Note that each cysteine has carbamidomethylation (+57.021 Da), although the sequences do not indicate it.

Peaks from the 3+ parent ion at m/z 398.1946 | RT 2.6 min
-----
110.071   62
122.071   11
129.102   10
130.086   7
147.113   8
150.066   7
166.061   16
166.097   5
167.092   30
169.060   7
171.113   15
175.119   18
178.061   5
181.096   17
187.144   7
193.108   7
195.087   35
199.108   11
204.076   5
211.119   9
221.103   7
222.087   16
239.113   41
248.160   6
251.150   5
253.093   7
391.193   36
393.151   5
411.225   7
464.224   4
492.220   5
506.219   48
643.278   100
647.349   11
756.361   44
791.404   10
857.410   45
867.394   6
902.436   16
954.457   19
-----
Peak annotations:
175.119  y(1) +R
391.193  y(3) +SE
506.219  y(4) +D
643.278  y(5) +H
756.361  y(6) +L
857.410  y(7) +T
954.457  y(8) +P
239.113  b(2) +TH
221.103  b(2)-H2O
211.119  a(2)
171.113  internal PT-CO
181.096  internal PT-H2O
199.108  internal PT
251.150  internal LH
253.093  internal HD
110.071  imm. H
Proposed sequence: THPTLHDSER [99%]
Explained intensity: 66%; Backbone bonds with an ion: 7 of 9; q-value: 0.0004; Neutral mass: 1191.562 Da; Order not shown by the fragments: T1-H2, S8-E9

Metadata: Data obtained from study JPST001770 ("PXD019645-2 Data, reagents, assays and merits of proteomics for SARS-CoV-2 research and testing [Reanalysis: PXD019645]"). The proteins were cleaved with trypsin. Spectra were acquired on Orbitrap Fusion Lumos.